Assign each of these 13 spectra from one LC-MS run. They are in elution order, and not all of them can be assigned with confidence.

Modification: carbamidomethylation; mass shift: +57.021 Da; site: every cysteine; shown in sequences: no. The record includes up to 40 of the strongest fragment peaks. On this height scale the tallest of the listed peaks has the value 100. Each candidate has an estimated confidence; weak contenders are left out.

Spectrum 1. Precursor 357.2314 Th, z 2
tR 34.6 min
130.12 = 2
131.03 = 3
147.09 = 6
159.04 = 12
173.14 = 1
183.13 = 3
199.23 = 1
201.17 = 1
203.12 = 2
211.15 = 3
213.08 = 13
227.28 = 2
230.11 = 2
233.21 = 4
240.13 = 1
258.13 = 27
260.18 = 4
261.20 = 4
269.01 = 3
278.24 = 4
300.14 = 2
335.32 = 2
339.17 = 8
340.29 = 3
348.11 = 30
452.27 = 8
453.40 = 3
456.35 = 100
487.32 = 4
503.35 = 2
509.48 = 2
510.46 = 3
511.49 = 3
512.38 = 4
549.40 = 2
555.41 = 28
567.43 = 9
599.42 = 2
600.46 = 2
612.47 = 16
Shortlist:
1. TGVPVIK (very high)
Modified residues: none
Elemental formula: C33H60N8O9
Calculated monoisotopic mass: 712.4483 Da
From protein: Signal recognition particle receptor FtsY (ftsY, P51835)
Order not shown by the fragments: P4-V5
Ions assigned: {"a2": 131.03, "y1": 147.09, "b2": 159.04, "b3": 258.13, "y2": 260.18, "y5++": 278.24, "p-H2O++": 348.11, "y4": 456.35, "y5": 555.41, "b6": 567.43, "y6": 612.47}

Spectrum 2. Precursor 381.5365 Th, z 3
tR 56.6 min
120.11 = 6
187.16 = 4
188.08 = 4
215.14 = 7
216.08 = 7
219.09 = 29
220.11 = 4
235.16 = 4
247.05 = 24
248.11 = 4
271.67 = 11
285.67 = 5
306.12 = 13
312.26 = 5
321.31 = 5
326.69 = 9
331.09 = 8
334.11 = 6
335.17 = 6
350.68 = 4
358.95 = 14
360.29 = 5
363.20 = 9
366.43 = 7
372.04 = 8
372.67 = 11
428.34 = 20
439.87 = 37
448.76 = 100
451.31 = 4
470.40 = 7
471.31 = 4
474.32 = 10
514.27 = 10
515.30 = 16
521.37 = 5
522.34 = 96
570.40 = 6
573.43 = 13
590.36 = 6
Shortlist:
1. VFEDVIQHR (very high)
Modified residues: none
Elemental formula: C51H79N15O15
Calculated monoisotopic mass: 1141.5880 Da
From protein: Xylose isomerase (xylA, P0CI80)
Order not shown by the fragments: E3-D4, I6-Q7, H8-R9
Ions assigned: {"immonium F": 120.11, "a2": 219.09, "b2": 247.05, "y2": 312.26, "y5++": 326.69, "y3 or y7-H2O++": 439.87, "y7++": 448.76, "y8++": 522.34, "b5": 590.36}

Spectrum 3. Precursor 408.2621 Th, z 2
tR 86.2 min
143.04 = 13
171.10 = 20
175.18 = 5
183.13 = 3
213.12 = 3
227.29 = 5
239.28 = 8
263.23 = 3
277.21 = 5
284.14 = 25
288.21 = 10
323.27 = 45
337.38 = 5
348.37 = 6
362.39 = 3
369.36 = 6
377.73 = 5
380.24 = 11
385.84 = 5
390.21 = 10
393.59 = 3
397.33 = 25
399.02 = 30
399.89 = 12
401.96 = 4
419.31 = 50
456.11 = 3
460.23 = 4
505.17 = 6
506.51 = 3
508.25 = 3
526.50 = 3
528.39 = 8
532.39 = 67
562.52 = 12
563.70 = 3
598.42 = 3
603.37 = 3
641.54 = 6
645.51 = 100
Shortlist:
1. GILIMIR (very high)
Modified residues: none
Elemental formula: C37H70N10O8S
Calculated monoisotopic mass: 814.5099 Da
From protein: Thiamine pyrophosphokinase (thiN, O34664)
Order not shown by the fragments: G1-I2
Ions assigned: {"a2": 143.04, "b2": 171.10, "y1": 175.18, "b3": 284.14, "y2": 288.21, "y5++": 323.27, "a4": 369.36, "y6++ or b4-NH3": 380.24, "b4": 397.33, "p-H2O++": 399.02, "y3": 419.31, "b5": 528.39, "y4": 532.39, "b6": 641.54, "y5": 645.51}

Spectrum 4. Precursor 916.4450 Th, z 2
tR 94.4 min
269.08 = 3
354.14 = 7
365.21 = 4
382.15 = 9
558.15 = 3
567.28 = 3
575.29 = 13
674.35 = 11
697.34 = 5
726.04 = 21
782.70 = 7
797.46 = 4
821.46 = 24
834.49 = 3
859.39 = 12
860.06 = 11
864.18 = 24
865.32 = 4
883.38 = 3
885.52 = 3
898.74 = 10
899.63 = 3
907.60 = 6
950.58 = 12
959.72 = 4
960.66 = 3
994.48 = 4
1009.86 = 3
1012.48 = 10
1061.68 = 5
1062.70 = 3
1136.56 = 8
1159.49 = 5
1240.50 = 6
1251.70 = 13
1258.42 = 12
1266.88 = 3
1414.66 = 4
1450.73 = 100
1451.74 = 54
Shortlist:
1. NPGIPYENIMVQEAEK (high)
Modified residues: none
Elemental formula: C80H126N20O27S
Calculated monoisotopic mass: 1830.8822 Da
From protein: UDP-N-acetylmuramoylalanine--D-glutamate ligase (murD, Q03522)
Order not shown by the fragments: P2-G3, P5-E7, M10-K16
Ions assigned: {"b3": 269.08, "a4": 354.14, "b4-NH3": 365.21, "b4": 382.15, "y12++": 726.04, "y13++": 782.70, "y7": 834.49, "y15++": 859.39, "b8": 885.52, "p-H2O++": 907.60, "y9": 1061.68, "y9 13C": 1062.70, "y12": 1450.73, "y12 13C": 1451.74}

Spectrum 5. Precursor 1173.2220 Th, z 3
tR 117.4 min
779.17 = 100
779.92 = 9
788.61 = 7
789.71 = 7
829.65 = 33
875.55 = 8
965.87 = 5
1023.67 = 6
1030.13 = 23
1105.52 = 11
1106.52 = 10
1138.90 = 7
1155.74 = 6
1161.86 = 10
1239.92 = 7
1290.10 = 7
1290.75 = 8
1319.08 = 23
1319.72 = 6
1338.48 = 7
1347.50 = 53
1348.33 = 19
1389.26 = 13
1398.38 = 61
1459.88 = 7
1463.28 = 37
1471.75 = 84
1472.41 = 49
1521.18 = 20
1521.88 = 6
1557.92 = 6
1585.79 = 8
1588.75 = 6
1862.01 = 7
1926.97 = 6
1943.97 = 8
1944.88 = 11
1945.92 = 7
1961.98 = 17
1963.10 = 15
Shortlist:
1. SFNEVFTGGTGVLDYSSVTPPENESDGIDEVKK (high)
Modified residues: none
Elemental formula: C153H233N37O58
Calculated monoisotopic mass: 3516.6420 Da
From protein: Motility protein B (motB, P28612)
Order not shown by the fragments: S1-E4, V5-T7, G11-V12, L13-Y15, S16-V18, P21-D26, G27-K33
Ions assigned: {"y14++": 779.17, "y7": 788.61, "y15++": 829.65, "y18++": 965.87, "b20++": 1030.13, "y21++": 1161.86, "y23++": 1239.92, "y24++": 1290.10, "y25++": 1319.08, "y26++": 1347.50, "y13": 1459.88, "y29++": 1521.18, "b19-H2O": 1943.97, "b19-NH3": 1944.88, "b19-NH3 13C": 1945.92, "b19": 1961.98, "b19 13C": 1963.10}

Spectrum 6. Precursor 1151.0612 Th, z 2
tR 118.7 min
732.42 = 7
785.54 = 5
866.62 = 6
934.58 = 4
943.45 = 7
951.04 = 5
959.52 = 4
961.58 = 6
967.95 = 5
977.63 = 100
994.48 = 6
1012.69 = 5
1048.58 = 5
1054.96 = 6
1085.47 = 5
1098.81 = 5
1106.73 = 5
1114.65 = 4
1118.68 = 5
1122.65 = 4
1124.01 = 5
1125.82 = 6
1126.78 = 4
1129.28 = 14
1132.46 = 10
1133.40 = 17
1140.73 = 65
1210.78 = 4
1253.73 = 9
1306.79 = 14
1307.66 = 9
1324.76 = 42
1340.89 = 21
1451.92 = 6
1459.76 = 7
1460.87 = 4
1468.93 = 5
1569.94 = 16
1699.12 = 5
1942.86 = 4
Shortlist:
1. NPFLMETQSLYPEEYQIAK (high)
Modified residues: none
Elemental formula: C105H157N23O33S
Calculated monoisotopic mass: 2300.1035 Da
From protein: PtsGHI operon antiterminator (glcT, O31691)
Order not shown by the fragments: N1-E6, P12-K19
Ions assigned: {"b6": 732.42, "y13++": 785.54, "b8-H2O": 943.45, "y8-H2O": 959.52, "b8": 961.58, "y8": 977.63, "b9": 1048.58, "y9-H2O": 1122.65, "y9": 1140.73, "y10": 1253.73, "b11-H2O": 1306.79, "b11-H2O 13C": 1307.66, "b11": 1324.76, "y11": 1340.89, "y12-NH3": 1451.92, "y12": 1468.93, "y13": 1569.94}

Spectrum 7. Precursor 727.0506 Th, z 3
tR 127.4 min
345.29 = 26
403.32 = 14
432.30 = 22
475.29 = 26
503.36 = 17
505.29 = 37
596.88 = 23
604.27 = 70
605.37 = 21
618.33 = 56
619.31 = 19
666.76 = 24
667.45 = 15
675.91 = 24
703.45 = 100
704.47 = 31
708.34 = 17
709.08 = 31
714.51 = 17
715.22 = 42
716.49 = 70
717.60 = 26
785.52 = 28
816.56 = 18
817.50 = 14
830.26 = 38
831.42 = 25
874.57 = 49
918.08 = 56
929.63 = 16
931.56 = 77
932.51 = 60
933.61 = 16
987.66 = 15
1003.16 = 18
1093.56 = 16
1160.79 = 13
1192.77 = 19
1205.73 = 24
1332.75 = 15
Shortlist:
1. FGTTASEASQLVGTLGNISGIR (high)
Modified residues: none
Elemental formula: C93H155N27O33
Calculated monoisotopic mass: 2178.1281 Da
From protein: Bifunctional oligoribonuclease and PAP phosphatase NrnA (nrnA, O34600)
Order not shown by the fragments: F1-A8, S9-L11, G13-T14, G16-I18, G20-I21
Ions assigned: {"y3": 345.29, "y4": 432.30, "b12++": 596.88, "b14++": 675.91, "y14++": 708.34, "y7": 716.49, "y7 13C": 717.60, "b18++": 874.57, "b19++": 918.08, "y10": 987.66, "b21++": 1003.16, "b11": 1093.56, "b12": 1192.77, "b14-H2O": 1332.75}

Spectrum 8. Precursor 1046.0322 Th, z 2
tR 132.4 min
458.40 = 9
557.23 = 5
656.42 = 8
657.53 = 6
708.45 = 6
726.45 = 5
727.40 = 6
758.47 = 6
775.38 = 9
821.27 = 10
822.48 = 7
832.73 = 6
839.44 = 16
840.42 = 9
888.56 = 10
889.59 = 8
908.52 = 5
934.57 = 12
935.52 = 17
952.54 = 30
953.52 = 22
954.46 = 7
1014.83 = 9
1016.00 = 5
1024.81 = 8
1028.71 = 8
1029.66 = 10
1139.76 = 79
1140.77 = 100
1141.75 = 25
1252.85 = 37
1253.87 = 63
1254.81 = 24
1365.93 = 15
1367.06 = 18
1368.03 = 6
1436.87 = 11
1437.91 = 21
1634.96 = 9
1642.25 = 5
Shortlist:
1. M(ox)MGDGFAILPSEGIVVSPVR (moderate)
2. MM(ox)GDGFAILPSEGIVVSPVR (very low)
Same sequence; the site is what is uncertain.
From protein: PTS system glucose-specific EIICBA component (ptsG, P20166)
Ions assigned (best match): {"y4": 458.40, "y6": 656.42, "b7-H2O": 708.45, "b7": 726.45, "y16++": 821.27, "b8": 839.44, "b8 13C": 840.42, "b9-H2O": 934.57, "b9-NH3": 935.52, "b9": 952.54, "b9 13C": 953.52, "y11": 1139.76, "y12": 1252.85, "y13": 1365.93, "y14": 1436.87}

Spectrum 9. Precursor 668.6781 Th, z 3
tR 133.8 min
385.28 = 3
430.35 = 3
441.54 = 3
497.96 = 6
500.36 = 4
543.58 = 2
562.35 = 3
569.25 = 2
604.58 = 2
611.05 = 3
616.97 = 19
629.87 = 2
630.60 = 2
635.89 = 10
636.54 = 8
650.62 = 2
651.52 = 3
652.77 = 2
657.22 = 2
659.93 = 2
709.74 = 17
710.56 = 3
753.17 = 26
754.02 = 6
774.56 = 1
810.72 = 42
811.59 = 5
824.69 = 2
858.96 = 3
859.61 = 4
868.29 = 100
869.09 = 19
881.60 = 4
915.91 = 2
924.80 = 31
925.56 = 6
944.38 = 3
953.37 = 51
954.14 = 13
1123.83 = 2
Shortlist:
1. VGIDDSFFELGGHSLLAAR (very high)
Modified residues: none
Elemental formula: C90H138N24O28
Calculated monoisotopic mass: 2003.0112 Da
From protein: Dimodular nonribosomal peptide synthase (dhbF, P45745)
Order not shown by the fragments: F7-E9, G11-S14, L16-R19
Ions assigned: {"b4": 385.28, "y4": 430.35, "y10++": 497.96, "b5": 500.36, "y5": 543.58, "y17+++": 616.97, "y12++ or y18+++": 635.89, "y13++": 709.74, "y14++": 753.17, "y15++": 810.72, "y16-H2O++": 858.96, "y16++": 868.29, "y9": 881.60, "y17++": 924.80, "y18++": 953.37}

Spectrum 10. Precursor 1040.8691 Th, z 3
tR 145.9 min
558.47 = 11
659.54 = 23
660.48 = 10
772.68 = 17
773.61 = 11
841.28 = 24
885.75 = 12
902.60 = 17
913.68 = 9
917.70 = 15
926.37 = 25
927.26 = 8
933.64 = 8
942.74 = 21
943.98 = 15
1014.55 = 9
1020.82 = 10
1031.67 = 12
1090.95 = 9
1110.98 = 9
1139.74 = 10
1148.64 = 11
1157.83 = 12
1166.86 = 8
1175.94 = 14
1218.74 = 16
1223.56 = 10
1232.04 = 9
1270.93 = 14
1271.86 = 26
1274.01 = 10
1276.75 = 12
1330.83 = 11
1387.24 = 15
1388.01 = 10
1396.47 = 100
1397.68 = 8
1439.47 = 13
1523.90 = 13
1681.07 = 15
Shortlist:
1. IIEAMETNEPFTFGGNVLNTGLITNLPSK (high)
Modified residues: none
Elemental formula: C139H222N34O45S
Calculated monoisotopic mass: 3119.5849 Da
From protein: Alpha-galactosidase (melA, O34645)
Order not shown by the fragments: I1-N8, P10-F13, G14-V17, N19-T20, T24-K29
Ions assigned: {"y5 or b5": 558.47, "y6": 659.54, "y6 13C": 660.48, "y7": 772.68, "y8": 885.75, "b8": 902.60, "b17++": 926.37, "y9": 942.74, "b9-NH3": 1014.55, "b9": 1031.67, "y11-H2O": 1139.74, "y11": 1157.83, "b23++": 1232.04, "y12": 1270.93, "b13": 1523.90}

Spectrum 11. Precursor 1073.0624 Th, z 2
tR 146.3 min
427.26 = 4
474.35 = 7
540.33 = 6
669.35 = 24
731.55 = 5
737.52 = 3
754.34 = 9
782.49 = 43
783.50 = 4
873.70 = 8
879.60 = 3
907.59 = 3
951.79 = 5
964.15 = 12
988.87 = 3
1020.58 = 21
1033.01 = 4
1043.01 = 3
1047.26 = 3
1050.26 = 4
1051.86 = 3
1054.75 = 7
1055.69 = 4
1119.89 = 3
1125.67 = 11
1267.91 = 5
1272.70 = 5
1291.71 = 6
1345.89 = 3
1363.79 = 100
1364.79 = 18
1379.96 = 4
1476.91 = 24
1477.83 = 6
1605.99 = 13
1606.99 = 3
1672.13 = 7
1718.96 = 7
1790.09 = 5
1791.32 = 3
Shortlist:
1. AFHALELPFVFGNLDGLER (very high)
Modified residues: none
Elemental formula: C101H149N25O27
Calculated monoisotopic mass: 2144.1055 Da
From protein: Para-nitrobenzyl esterase (pnbA, P37967)
Order not shown by the fragments: A1-F2, F9-V10, G12-D15, G16-R19
Ions assigned: {"b4": 427.26, "y4": 474.35, "b5": 540.33, "b6": 669.35, "b7": 782.49, "b7 13C": 783.50, "y8": 873.70, "b8": 879.60, "y17++": 964.15, "y9": 1020.58, "b10": 1125.67, "b11": 1272.70, "y12-H2O": 1345.89, "y12": 1363.79, "y12 13C": 1364.79, "y13": 1476.91, "y13 13C": 1477.83, "y14": 1605.99, "y14 13C": 1606.99, "y15": 1718.96, "y16": 1790.09}

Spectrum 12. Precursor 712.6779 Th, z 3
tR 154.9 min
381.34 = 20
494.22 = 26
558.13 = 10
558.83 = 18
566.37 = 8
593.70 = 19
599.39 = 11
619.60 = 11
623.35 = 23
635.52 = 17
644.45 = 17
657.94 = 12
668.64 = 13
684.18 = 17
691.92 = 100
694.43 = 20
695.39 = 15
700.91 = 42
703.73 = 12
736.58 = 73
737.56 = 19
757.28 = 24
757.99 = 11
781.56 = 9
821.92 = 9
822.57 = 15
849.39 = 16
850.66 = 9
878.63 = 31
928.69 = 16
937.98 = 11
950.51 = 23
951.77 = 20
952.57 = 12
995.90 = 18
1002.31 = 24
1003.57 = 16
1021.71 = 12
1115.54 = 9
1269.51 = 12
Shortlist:
1. FDCYTDAELATLIELFSK (high)
Modified residues: only the fixed ones
Elemental formula: C97H146N20O32S
Calculated monoisotopic mass: 2135.0133 Da
From protein: Uncharacterized HTH-type transcriptional regulator YpoP (ypoP, P54182)
Order not shown by the fragments: F1-E8
Ions assigned: {"y4": 494.22, "a4 or b9++": 558.13, "b10++": 593.70, "y5": 623.35, "b11++": 644.45, "b12-H2O++": 691.92, "b12++": 700.91, "y6": 736.58, "y6 13C": 737.56, "b13++": 757.28, "b14++": 821.92, "y7": 849.39, "b15++": 878.63, "y8": 950.51, "b16++": 951.77, "b17++": 995.90, "b8": 1002.31, "y9-H2O": 1003.57, "b9": 1115.54, "b11-H2O": 1269.51}

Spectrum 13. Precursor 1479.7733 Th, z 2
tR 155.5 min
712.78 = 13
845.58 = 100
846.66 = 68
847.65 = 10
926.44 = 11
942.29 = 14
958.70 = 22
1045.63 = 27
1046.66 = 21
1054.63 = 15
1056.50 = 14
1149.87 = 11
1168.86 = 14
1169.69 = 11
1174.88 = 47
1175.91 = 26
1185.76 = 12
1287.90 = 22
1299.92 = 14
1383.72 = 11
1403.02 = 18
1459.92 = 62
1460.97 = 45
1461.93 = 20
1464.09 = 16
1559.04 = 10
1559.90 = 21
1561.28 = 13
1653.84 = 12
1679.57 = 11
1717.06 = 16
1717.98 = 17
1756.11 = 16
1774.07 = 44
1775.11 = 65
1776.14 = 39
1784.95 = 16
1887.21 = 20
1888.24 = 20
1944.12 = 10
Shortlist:
1. ETNADVVITEIGGTVGDIESLPFLEAIR (high)
Modified residues: none
Elemental formula: C130H212N32O46
Calculated monoisotopic mass: 2957.5233 Da
From protein: CTP synthase (pyrG, P13242)
Order not shown by the fragments: E1-E10, G13-T14, P22-R28
Ions assigned: {"y7": 845.58, "y7 13C": 846.66, "b9-NH3": 926.44, "y8": 958.70, "y9": 1045.63, "y9 13C": 1046.66, "b10-H2O": 1054.63, "y10": 1174.88, "y10 13C": 1175.91, "b11": 1185.76, "y11": 1287.90, "b14-NH3": 1383.72, "y12": 1403.02, "y13": 1459.92, "y13 13C": 1460.97, "y14": 1559.04, "b17-H2O": 1653.84, "y16": 1717.06, "y16 13C": 1717.98, "y17-H2O": 1756.11, "y17": 1774.07, "b18": 1784.95, "y18": 1887.21, "y18 13C": 1888.24}

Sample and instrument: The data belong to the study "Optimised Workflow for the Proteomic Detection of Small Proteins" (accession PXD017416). Species sampled: Bacillus subtilis subsp. subtilis str. 168. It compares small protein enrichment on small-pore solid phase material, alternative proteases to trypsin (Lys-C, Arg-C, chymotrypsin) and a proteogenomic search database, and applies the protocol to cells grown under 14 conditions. Proteins were digested with trypsin. Peptides were fragmented with CID. MS2 resolution: low (0.5 m/z tolerance).